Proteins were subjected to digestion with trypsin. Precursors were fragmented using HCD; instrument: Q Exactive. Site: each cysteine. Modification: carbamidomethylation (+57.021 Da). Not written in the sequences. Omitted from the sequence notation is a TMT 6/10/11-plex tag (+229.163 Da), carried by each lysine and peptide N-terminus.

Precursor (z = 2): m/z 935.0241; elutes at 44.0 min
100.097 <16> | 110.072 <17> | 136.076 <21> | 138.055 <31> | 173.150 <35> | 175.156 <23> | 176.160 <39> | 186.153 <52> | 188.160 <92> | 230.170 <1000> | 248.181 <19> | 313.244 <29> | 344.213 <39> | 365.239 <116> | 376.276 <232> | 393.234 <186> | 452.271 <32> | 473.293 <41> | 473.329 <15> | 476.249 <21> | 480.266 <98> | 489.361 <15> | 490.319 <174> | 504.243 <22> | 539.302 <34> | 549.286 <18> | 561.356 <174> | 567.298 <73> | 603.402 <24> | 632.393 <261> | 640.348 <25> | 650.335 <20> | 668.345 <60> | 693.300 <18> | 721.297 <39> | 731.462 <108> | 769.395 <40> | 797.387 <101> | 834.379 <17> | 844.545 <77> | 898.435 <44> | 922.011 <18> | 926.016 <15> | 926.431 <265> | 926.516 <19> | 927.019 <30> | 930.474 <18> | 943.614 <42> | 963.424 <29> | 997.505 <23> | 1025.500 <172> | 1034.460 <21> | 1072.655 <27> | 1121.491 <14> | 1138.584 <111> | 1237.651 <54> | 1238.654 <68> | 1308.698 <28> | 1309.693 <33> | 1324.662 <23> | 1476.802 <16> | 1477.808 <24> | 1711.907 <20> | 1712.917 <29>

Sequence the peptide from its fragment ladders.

The precursor ion (m/z 935.0241, charge 2+) has a neutral mass of 1868.034 Da.

From the C-terminus, the y series, with water plus one proton (19.018) as its origin:
y1 376.276: +357.258 = K(+229.16)
y2 490.319: +114.043 = N
y3 561.356: +71.037 = A
y4 632.393: +71.037 = A
y5 731.462: +99.069 = V
y6 844.545: +113.083 = L/I
y7 943.614: +99.069 = V
y8 1072.655: +129.041 = E
y ion 1476.802: +404.147 = a gap of unknown composition
From the end of the y ladder to the whole peptide (MH+): 392.24 = Y with the terminal +229.16

b ions in order from the N-terminus, measured from a proton (1.007):
b1 393.234: +392.227 = Y with the terminal +229.16
b2 480.266: +87.032 = S
b3 567.298: +87.032 = S
b4 668.345: +101.047 = T
b5 797.387: +129.042 = E
b6 926.431: +129.044 = E
b7 1025.500: +99.069 = V
b8 1138.584: +113.084 = L/I
b9 1237.651: +99.067 = V
b10 1308.698: +71.047 = A
From the final b ion to the full peptide (MH+, water subtracted): 542.33 = a gap of unknown composition

The matched sequence, YSSTEEVLVAANK, has a theoretical mass of 1868.030 Da. Note that the steps do not separate L from I.

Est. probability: 99%
Annotated peaks: immonium Y 136.076, intact tag 230.170, a1 365.239, y1 376.276, b1 393.234, a2 452.271, y2-NH3 473.293, b2 480.266, y2 490.319, a3 539.302, b3-H2O 549.286, y3 561.356, b3 567.298, y4 632.393, a4 640.348, b4-H2O 650.335, b4 668.345, y5 731.462, a5 769.395, b5 797.387, y6 844.545, a6 898.435, parent-H2O++ 926.016, b6 926.431, parent-NH3++ 926.516, parent-NH3++ isotope 927.019, y7 943.614, a7 997.505, b7 1025.500, y8 1072.655, b8 1138.584, b9 1237.651, b9 isotope 1238.654, b10 1308.698, b10 isotope 1309.693, y12 1476.802, y12 isotope 1477.808
Likely also present: NCGCLEASPSLEQLREENLK [z=3] - y2 489.361, b2 504.243, y3 603.402, b4 721.297, b5 834.379, b6 963.424, b7 1034.460, b8 1121.491